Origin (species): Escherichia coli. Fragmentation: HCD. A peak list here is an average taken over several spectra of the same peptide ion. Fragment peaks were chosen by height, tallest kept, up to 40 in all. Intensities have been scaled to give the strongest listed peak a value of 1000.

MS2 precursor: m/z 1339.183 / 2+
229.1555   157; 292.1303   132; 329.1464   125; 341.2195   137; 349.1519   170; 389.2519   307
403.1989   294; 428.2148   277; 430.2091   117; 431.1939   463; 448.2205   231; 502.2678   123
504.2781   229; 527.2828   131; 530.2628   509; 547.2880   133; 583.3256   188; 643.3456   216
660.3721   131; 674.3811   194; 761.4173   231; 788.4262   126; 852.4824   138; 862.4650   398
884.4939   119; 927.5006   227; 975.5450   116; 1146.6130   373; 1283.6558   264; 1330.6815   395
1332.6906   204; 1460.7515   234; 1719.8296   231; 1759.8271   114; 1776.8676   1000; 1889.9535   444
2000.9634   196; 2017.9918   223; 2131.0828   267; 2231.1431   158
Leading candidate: QYGVVLQIGGSDQWGNITSGIDLTR, probability 99%
Modifications: none
Calculated mass: 2676.3507 Da
Share of listed intensity explained: 79%
Backbone bonds with an ion: 17 of 24
Labelled peaks: 292.1303 [b2], 341.2195 [internal VLQ], 349.1519 [b3], 389.2519 [y3], 430.2091 [b4-H2O], 431.1939 [b4-NH3], 448.2205 [b4], 504.2781 [y4], 530.2628 [b5-NH3], 547.2880 [b5], 643.3456 [b6-NH3], 660.3721 [b6], 674.3811 [y6], 761.4173 [y7], 788.4262 [b7], 862.4650 [y8], 884.4939 [b8-NH3], 975.5450 [y9], 1146.6130 [y11], 1330.6815 [parent-NH3(2+)], 1332.6906 [y12], 1460.7515 [y13], 1719.8296 [y16], 1759.8271 [y17-NH3], 1776.8676 [y17], 1889.9535 [y18], 2000.9634 [y19-NH3], 2017.9918 [y19], 2131.0828 [y20]